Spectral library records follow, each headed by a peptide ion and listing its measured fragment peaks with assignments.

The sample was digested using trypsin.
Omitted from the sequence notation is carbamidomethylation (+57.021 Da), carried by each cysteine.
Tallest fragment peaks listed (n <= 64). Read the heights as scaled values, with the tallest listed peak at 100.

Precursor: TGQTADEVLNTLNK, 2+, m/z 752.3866
110.072:62,
120.081:23,
129.066:8,
129.102:100 y1-H2O,
130.087:44 y1-NH3,
131.082:24 a2,
136.062:94,
136.076:39,
141.066:15 b2-H2O,
147.113:42 y1,
152.057:14,
155.082:10 internal TA-H2O,
159.077:71 b2,
159.088:6,
168.034:8,
173.093:11 internal TA,
175.120:19,
176.103:47,
185.093:13,
186.087:34 internal GQ,
187.072:5 internal AD,
200.101:8,
212.103:24 internal QT-H2O,
213.087:28,
215.139:8 internal TL,
216.099:14 internal NT,
217.083:9 internal DE-CO,
226.120:38,
228.135:8 internal LN,
230.113:10 internal QT,
242.153:5,
244.130:16 y2-NH3,
245.077:24 internal DE,
261.156:98 y2,
266.113:11,
269.125:29 b3-H2O,
270.108:13 b3-NH3,
283.139:9,
287.136:66 b3,
295.142:6,
297.119:6,
329.182:30 internal LNT,
330.061:6,
344.146:12 internal DEV,
370.173:13 b4-H2O,
374.240:11 y3,
388.183:6 b4,
396.189:6,
399.151:7,
410.236:6,
418.156:5,
423.197:6,
432.618:6,
441.211:11 b5-H2O,
475.287:42 y4,
510.714:8,
589.332:56 y5,
702.412:50 y6,
801.481:29 y7,
802.786:7,
930.534:12 y8,
955.430:7,
1045.549:31 y9,
1116.592:15 y10
Match probability: 99%

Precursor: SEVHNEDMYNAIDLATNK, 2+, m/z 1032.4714
147.113:65 y1,
157.134:7 internal AI-CO,
175.120:17,
185.130:19 internal AI,
186.088:8 internal NA,
201.123:14 internal EV-CO,
202.082:9,
209.092:14,
216.852:8,
217.082:53 b2,
226.119:41,
227.139:9,
229.119:27 internal EV,
237.135:14 internal VH,
244.094:7 internal NE,
244.129:18 y2-NH3,
252.109:38 internal HN,
259.401:8,
261.156:100 y2,
280.063:16,
300.160:9,
312.052:13,
315.541:8,
330.060:22,
362.203:57 y3,
370.703:9,
415.235:18 y4-H2O,
433.240:61 y4,
449.679:11,
453.210:62 b4,
496.179:18 internal HNED,
499.831:11,
530.578:11,
546.324:59 y5,
567.250:53 b5,
607.289:11,
646.251:11,
661.354:51 y6,
696.293:28 b6,
811.323:42 b7,
827.344:12,
845.476:14 y8,
875.211:18,
904.327:13,
942.375:25 b8,
943.348:18,
1085.048:12,
1122.581:13 y10,
1203.459:25,
1204.497:15,
1292.519:15,
1518.641:15 b13
Match probability: 99%